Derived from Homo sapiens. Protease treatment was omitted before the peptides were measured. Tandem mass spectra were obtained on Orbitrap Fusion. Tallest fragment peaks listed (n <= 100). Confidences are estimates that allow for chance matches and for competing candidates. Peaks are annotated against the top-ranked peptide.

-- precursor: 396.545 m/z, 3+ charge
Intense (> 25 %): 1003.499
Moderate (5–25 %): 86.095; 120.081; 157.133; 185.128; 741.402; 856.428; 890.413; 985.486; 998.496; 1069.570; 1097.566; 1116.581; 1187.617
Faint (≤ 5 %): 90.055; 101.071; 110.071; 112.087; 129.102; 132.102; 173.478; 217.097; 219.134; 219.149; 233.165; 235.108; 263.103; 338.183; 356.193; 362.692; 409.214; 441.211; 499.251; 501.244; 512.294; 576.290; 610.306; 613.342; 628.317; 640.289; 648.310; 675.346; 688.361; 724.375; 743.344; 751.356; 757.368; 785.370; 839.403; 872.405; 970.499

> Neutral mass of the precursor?
Computed: 1186.613 Da. Method: (m/z − 1.00728) × 3.

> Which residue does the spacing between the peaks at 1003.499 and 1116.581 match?
The observed gap, 113.082, agrees with the residue mass of leucine or isoleucine (L/I), 113.084.

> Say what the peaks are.
132.102: y1, 219.134: y2, 356.193: y3, 512.294: y4, 613.342: y5, 741.402: y6, 856.428: y7, 1003.499: y8, 1116.581: y9, 185.128: b2, 338.183: y3-H2O, 724.375: y6-NH3, 362.692: y6-NH3^2, 839.403: y7-NH3, 985.486: y8-H2O, 157.133: a2, 1187.617: precursor, 235.108: int. FD-CO, 263.103: int. FD, 501.244: int. DQTR, 86.095: Imm-L/I, 101.071: Imm-Q, 110.071: Imm-H, 112.087: Imm-R-NH3, 120.081: Imm-F

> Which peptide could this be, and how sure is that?
* ALFDQTRHSL (very high, 99%)

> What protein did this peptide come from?
Nucleoporin NUP188 (NUP188, Q5SRE5), residues 1244 to 1253.